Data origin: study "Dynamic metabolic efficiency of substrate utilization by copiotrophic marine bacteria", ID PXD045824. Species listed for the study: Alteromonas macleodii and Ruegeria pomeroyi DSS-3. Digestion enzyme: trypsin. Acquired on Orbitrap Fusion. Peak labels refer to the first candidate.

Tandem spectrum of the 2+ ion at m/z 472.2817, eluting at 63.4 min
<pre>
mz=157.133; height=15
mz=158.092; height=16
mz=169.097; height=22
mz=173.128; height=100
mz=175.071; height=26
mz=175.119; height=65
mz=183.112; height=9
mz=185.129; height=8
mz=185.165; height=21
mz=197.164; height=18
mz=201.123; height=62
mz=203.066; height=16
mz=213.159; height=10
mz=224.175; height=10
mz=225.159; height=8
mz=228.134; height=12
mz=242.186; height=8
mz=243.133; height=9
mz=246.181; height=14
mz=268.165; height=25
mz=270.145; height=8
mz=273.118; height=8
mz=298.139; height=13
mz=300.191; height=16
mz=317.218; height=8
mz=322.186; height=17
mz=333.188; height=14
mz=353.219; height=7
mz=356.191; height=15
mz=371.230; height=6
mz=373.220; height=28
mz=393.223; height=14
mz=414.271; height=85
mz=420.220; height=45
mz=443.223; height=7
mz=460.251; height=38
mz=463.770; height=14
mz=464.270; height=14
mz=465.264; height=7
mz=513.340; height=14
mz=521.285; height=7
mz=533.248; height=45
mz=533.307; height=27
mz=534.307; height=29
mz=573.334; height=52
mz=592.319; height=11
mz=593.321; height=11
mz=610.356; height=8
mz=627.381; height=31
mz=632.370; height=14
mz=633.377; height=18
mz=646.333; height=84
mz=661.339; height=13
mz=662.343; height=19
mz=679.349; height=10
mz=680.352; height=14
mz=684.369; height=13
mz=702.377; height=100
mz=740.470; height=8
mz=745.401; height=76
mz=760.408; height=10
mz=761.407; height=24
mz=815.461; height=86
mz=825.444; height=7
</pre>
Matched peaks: y(1)-17 = 158.09, y(1) = 175.12, b(2)-18 = 224.18, b(2)-17 = 225.16, b(2) = 242.19, y(2)-17 = 273.12, b(3)-18 = 353.22, b(3) = 371.23, y(4)-17 = 443.22, y(4) = 460.25, p-17^2+ = 463.77, p-17^2+ 13C = 464.27, y(5) = 573.33, y(6)-18 = 684.37, y(6) = 702.38, y(7) = 815.46
Candidates: {"KLEIGLDR": "99%"}
PTMs: none
Error: -1.0 ppm
Share of listed intensity explained: 29%
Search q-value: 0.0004
Protein match: TPR domain protein (SPO0317, Q5LX99)
Position in protein: 588-595
Taxon: Ruegeria pomeroyi
Measured neutral mass: 942.549 Da
Apparently also in the isolation window: SLVLC[+57.0215]PTR, charge 2, m/z 473.26; its peaks: b(2) = 201.12, b(3) = 300.19, y(3) = 373.22, y(4) = 533.25, y(5) = 646.33, y(6) = 745.40